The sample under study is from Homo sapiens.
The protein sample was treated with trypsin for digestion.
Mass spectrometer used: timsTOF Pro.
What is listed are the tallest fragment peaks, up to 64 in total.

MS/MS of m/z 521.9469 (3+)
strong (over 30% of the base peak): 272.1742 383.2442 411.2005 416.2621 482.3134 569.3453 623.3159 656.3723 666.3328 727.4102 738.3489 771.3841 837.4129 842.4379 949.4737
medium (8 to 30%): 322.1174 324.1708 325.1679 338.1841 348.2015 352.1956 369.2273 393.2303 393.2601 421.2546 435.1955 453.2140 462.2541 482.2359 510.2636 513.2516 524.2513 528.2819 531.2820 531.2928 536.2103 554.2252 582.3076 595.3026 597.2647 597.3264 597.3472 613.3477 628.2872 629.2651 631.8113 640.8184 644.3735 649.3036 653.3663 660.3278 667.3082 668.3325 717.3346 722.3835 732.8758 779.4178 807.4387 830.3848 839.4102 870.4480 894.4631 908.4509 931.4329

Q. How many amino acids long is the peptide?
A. A total of 15 residues.

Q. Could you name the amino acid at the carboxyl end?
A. K (lysine).

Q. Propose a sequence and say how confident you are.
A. {"VAIHSDVDASSVHVK": "99%"}

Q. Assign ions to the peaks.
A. 383.24 -> y3, 482.31 -> y4, 569.35 -> y5, 656.37 -> y6, 727.41 -> y7, 842.44 -> y8, 640.82 -> y12++, 732.88 -> y14++, 421.25 -> b4, 623.32 -> b6, 722.38 -> b7, 837.41 -> b8, 908.45 -> b9, 462.25 -> y9-H2O++, 631.81 -> y12-H2O++, 393.26 -> a4, 338.18 -> internal IHS, 411.20 -> internal SSVH

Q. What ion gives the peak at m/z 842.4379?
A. You are looking at y8 at m/z 842.4379, which corresponds to the last 8 residues (DASSVHVK), charge 1+.

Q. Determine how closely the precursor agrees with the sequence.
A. Expected m/z 521.9424; deviation +8.7 ppm.

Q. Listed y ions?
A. y3, y4, y5, y6, y7, y8, y12 and y14.